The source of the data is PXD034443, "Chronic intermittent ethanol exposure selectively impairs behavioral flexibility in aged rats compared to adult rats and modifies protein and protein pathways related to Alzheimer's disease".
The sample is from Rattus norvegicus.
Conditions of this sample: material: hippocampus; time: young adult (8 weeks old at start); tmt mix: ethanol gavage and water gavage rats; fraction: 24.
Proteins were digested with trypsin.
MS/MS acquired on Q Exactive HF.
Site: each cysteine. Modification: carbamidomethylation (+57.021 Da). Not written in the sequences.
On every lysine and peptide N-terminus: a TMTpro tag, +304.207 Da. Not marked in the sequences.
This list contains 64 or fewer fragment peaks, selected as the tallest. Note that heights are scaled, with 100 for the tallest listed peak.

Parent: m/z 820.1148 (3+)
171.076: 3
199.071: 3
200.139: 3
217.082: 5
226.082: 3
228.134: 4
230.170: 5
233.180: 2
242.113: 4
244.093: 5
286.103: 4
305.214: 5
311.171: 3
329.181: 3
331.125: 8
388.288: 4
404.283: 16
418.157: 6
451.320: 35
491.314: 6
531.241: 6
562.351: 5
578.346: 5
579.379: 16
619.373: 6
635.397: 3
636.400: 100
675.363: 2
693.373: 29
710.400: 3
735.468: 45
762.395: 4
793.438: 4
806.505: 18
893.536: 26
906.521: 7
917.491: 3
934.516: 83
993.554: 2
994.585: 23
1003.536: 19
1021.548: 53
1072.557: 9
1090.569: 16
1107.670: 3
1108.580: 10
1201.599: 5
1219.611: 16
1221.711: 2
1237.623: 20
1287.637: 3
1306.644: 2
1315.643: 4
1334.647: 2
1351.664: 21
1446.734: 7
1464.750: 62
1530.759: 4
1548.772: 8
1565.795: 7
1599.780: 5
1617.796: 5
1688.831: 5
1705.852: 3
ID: VSSDQLSSENLTSAVGQK [0.99]
Formula: C91[13C]14H178N24[15N]4O38; Calculated mass: 2457.3208 Da; Precursor error: +0.7 ppm; Explained intensity: 89%; Bond coverage: 16 of 17; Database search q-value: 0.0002; Measured neutral mass: 2457.323 Da
Peak labels:
int(SE-H2O)	199.071
int(NL-CO)	200.139
int(SE)	217.082
int(NL)	228.134
int(DQ)	244.093
tag ion	305.214
int(QLS-H2O)	311.171
int(QLS)	329.181
int(SDQ)	331.125
b1	404.283
int(SSDQ)	418.157
y1	451.320
b2	491.314
y2-NH3	562.351
b3	578.346
y2	579.379
y3-NH3	619.373
y3	636.400
b4-H2O	675.363
b4	693.373
y4	735.468
y5	806.505
y6	893.536
a6	906.521
b6-NH3	917.491
b6	934.516
a7	993.554
y7	994.585
b7-H2O	1003.536
b7	1021.548
b8-H2O	1090.569
y8	1107.670
b8	1108.580
b9-H2O	1219.611
y9	1221.711
b9	1237.623
b10-NH3	1334.647
b10	1351.664
b11-H2O	1446.734
b11	1464.750
b12-NH3	1548.772
b12	1565.795
b14-H2O	1705.852